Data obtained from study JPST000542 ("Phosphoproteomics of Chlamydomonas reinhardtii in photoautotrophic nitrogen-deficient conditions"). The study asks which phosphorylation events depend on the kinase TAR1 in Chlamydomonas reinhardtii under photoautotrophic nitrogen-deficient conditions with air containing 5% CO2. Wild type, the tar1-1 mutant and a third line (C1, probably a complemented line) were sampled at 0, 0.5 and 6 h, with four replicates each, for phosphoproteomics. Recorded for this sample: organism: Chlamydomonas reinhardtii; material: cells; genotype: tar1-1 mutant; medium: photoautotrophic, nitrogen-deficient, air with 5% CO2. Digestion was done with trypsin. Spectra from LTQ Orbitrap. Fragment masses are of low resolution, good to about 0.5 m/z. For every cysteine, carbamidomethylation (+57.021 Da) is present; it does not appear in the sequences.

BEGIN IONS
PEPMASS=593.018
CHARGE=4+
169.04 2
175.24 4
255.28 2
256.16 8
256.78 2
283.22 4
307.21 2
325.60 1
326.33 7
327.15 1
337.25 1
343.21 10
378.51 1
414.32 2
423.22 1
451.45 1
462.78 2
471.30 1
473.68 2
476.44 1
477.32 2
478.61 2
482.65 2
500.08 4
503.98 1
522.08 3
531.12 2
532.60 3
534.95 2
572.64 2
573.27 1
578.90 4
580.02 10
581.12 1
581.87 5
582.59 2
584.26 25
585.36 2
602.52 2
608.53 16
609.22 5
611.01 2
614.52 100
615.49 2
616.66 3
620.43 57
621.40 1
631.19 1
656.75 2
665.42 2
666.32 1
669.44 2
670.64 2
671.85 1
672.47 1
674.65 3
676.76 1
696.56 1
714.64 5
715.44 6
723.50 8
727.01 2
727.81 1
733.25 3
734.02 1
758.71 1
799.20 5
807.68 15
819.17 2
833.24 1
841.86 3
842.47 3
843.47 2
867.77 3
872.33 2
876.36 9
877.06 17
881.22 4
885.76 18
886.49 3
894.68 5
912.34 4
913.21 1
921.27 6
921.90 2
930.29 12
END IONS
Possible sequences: {"QELES(ph)LRSSS(ph)PAPASSAPAPAR": 0.25, "QELESLRSS(ph)S(ph)PAPASSAPAPAR": 0.25, "QELESLRS(ph)SS(ph)PAPASSAPAPAR": 0.20, "QELES(ph)LRSS(ph)SPAPASSAPAPAR": 0.05}
Precursor neutral mass: 2368.043 Da
Fragment annotation for the first candidate: {"y1": 175.24, "y5²⁺": 256.16, "y3": 343.21, "b4": 500.08, "b12²⁺": 723.50, "b14²⁺": 807.68, "b16-NH3²⁺ or b16-H2O²⁺": 885.76, "y18-H3PO4²⁺": 886.49, "b17²⁺": 930.29}